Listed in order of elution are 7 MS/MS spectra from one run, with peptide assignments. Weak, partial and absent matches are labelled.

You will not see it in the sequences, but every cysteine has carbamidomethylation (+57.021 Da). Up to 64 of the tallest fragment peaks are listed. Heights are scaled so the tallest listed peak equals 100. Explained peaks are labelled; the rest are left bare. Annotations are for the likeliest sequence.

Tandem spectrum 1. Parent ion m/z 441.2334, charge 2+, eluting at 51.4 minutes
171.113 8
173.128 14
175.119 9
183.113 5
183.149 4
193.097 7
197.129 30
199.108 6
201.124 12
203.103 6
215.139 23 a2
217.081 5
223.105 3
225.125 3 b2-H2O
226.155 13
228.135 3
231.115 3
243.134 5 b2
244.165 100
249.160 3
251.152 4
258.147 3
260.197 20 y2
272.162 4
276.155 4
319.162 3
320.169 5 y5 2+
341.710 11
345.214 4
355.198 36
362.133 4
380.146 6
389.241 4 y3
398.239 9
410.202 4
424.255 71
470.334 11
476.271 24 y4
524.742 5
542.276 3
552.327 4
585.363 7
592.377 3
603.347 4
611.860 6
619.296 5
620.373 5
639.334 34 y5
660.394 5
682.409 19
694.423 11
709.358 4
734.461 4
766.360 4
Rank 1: EIYSELK
Conf.: 0.65
Alternatives: none

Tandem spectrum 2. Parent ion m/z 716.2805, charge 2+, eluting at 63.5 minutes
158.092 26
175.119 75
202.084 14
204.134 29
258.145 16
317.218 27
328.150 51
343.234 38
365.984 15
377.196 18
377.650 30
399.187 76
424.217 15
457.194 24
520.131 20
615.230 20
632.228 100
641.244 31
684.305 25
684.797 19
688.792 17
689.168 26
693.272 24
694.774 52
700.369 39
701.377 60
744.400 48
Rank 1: no confident match

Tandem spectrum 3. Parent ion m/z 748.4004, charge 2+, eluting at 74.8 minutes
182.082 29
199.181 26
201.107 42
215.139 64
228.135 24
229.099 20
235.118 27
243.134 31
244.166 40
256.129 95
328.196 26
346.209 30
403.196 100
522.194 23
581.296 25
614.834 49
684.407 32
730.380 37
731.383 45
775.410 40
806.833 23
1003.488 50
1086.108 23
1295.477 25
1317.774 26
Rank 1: not identified

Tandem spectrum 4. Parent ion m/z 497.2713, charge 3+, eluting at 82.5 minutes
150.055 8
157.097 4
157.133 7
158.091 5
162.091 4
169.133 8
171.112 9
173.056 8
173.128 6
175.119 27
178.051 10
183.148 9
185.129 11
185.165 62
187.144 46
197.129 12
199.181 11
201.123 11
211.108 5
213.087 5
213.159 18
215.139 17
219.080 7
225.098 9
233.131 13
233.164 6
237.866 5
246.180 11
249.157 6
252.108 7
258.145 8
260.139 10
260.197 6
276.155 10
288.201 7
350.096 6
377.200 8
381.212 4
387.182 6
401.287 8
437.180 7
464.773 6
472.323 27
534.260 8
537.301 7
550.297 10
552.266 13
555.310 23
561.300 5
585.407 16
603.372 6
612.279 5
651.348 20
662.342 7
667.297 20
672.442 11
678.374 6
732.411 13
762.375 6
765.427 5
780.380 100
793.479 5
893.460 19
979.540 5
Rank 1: no reliable match

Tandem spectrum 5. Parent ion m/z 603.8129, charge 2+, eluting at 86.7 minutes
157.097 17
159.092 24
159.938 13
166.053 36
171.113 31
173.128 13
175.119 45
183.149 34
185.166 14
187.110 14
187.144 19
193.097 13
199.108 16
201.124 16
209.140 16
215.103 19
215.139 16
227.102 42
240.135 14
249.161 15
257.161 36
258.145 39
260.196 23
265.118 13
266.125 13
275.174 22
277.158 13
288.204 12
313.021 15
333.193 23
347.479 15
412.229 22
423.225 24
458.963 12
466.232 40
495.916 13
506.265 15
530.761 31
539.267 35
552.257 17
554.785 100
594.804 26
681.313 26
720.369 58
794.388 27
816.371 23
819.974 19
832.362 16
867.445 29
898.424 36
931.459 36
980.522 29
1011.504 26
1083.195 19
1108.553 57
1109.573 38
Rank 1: none found

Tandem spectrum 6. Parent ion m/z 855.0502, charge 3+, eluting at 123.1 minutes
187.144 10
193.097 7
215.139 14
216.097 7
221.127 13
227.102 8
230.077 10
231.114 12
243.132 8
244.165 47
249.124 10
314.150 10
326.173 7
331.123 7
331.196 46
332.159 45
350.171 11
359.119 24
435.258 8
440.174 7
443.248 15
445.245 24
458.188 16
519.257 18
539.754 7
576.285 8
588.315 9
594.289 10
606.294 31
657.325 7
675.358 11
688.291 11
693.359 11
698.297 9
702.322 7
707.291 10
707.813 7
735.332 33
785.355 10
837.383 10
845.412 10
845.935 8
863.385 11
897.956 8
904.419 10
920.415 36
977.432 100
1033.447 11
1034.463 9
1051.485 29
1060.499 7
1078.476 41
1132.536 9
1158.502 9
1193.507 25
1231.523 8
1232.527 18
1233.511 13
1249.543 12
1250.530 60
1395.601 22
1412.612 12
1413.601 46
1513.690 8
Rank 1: no peptide assigned

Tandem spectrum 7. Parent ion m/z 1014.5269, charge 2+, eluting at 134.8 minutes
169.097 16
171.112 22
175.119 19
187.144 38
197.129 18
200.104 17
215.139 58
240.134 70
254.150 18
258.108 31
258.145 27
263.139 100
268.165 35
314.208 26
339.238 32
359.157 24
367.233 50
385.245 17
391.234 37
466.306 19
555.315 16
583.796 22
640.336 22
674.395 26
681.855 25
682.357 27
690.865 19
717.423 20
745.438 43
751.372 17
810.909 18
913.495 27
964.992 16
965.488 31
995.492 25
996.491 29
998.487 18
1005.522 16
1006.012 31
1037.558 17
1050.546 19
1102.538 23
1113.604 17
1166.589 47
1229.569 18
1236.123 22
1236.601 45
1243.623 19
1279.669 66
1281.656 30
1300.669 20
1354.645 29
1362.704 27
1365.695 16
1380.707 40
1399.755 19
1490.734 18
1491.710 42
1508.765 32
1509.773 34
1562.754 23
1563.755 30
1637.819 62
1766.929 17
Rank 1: no reliable match

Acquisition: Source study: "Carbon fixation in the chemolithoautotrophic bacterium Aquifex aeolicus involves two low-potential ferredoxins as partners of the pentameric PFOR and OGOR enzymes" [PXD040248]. Source species: Aquifex aeolicus. Conditions of this sample: strain: VF5; material: cells; medium: SME mineral medium with thiosulfate under H2/CO2; time: late exponential phase; extract: total protein extract (5% SDS), S-Trap digestion. Peptides were produced with trypsin as the protease. Fragmentation was carried out by HCD, with Q Exactive as the instrument.